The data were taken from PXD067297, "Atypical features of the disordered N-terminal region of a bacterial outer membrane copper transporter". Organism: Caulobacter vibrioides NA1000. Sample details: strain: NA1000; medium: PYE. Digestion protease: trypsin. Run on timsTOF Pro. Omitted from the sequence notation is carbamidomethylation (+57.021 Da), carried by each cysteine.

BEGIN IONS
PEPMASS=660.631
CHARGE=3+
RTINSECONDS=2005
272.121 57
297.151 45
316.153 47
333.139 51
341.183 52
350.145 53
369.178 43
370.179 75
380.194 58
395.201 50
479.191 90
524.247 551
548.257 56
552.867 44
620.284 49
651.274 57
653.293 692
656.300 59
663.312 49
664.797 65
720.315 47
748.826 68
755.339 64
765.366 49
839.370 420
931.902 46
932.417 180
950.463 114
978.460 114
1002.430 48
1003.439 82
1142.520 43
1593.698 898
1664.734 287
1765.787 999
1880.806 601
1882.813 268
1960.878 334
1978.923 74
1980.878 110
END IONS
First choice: VDTAPDHELYWEEYGR (0.99)
Calculated monoisotopic mass: 1978.8697 Da; Bond coverage: 10 of 15; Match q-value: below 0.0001; Organism: Caulobacter vibrioides; Precursor neutral mass: 1978.871 Da
What each peak is: 1765.787 = y14, 1593.698 = y12, 653.293 = y5, 1880.806 = y15, 524.247 = y4, 839.370 = y6, 1664.734 = y13, 950.463 = a9, 978.460 = b9, 479.191 = internal-YWE, 748.826 = y11^2+, 755.339 = internal-PDHELY, 380.194 = internal-HEL, 350.145 = internal-PDH, 395.201 = y3, 1002.430 = y7, 316.153 = b3, 931.902 = y15-H2O^2+, 369.178 = b4-H2O